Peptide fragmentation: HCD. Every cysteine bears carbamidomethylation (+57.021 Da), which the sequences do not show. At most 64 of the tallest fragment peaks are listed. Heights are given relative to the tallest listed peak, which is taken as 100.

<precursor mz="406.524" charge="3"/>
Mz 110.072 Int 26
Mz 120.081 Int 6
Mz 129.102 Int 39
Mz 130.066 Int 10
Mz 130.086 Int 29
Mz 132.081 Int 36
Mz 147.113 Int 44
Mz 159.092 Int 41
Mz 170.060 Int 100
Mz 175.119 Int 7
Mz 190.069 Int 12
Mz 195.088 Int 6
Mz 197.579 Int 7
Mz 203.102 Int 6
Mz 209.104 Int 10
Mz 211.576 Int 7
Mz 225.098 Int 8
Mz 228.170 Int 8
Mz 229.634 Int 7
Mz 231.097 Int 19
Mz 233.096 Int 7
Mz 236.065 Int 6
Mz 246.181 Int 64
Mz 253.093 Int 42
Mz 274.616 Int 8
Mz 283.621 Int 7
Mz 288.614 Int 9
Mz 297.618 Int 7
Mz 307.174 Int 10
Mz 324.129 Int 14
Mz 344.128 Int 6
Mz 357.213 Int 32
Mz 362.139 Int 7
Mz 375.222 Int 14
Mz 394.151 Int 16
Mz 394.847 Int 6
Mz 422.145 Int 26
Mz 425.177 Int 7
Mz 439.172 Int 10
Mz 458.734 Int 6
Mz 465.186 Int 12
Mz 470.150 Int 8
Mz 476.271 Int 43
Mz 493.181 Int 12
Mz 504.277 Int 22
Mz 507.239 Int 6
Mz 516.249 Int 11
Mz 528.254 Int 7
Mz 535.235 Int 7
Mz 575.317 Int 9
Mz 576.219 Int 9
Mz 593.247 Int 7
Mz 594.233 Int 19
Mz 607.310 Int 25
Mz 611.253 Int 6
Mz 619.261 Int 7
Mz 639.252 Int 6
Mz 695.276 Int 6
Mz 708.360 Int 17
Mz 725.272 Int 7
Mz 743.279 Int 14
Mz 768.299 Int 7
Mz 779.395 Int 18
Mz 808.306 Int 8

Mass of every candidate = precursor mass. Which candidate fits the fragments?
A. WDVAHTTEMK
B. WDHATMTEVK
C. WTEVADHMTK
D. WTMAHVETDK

Choice B, WDHATMTEVK. Per candidate, the matched b and y ions number 3 for A, 11 for B, 2 for C and 2 for D.

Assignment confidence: 0.99
Peak assignments: 147.113 (y(1)), 246.181 (y(2)), 375.222 (y(3)), 476.271 (y(4)), 607.310 (y(5)), 708.360 (y(6)), 779.395 (y(7)), 458.734 (y(8) 2+), 516.249 (y(9) 2+), 439.172 (b(3)), 611.253 (b(5)), 129.102 (y(1)-H2O), 130.086 (y(1)-NH3), 228.170 (y(2)-H2O), 357.213 (y(3)-H2O), 229.634 (y(4)-H2O 2+), 507.239 (y(9)-H2O 2+), 593.247 (b(5)-H2O), 324.129 (internal DHA), 344.128 (internal MTE-H2O), 362.139 (internal MTE), 425.177 (internal DHAT), 110.072 (immonium H), 159.092 (immonium W)